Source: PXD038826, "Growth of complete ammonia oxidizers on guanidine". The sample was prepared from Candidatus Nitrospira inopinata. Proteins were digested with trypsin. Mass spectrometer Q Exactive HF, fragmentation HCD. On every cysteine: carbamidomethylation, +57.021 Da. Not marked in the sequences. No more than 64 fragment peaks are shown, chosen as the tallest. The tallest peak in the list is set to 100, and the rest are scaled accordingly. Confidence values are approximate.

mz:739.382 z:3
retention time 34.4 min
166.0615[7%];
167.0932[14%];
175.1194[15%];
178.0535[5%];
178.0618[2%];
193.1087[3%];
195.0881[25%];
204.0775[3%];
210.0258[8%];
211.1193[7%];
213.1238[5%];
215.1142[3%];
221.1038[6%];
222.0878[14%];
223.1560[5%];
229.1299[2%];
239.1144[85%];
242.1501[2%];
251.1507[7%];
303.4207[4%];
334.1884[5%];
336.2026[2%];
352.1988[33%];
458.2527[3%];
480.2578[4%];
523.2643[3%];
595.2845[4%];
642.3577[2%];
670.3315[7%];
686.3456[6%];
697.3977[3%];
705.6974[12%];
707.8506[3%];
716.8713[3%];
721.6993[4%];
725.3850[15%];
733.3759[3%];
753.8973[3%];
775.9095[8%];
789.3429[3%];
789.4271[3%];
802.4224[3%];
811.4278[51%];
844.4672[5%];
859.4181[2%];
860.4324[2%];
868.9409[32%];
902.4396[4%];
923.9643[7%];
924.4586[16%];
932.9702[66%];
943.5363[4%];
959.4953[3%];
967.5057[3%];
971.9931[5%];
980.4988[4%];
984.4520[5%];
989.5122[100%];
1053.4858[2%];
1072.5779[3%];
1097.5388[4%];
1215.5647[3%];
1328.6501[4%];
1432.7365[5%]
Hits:
#1 THLQDATPVRLGQEFGGYAR: 99%
Mods: none | Bonds covered: 12 of 19 | From protein: Fumarate hydratase class II (fumC, A0A0S4KRS4) | Residues: 195-214 | Taxon: Candidatus Nitrospira | Residues whose order the peaks leave open: P8-R10, G12-E14, G16-A19
Annotated peaks:
y1: 175.1194
a2: 211.1193
b2-H2O: 221.1038
int. HL-CO: 223.1560
y2-NH3: 229.1299
b2: 239.1144
int. LQ: 242.1501
int. HL: 251.1507
b3-H2O: 334.1884
b3: 352.1988
b4: 480.2578
y5: 523.2643
b5: 595.2845
y6: 670.3315
y19+++: 705.6974
y13-NH3++: 716.8713
y13++: 725.3850
p-H2O+++: 733.3759
y14++: 775.9095
y15-H2O++: 802.4224
y15++: 811.4278
y16-NH3++: 860.4324
y16++: 868.9409
y17-H2O++: 923.9643
y17-NH3++: 924.4586
y17++: 932.9702
y18-H2O++: 980.4988
y9: 984.4520
y18++: 989.5122
y10: 1097.5388
y13-NH3: 1432.7365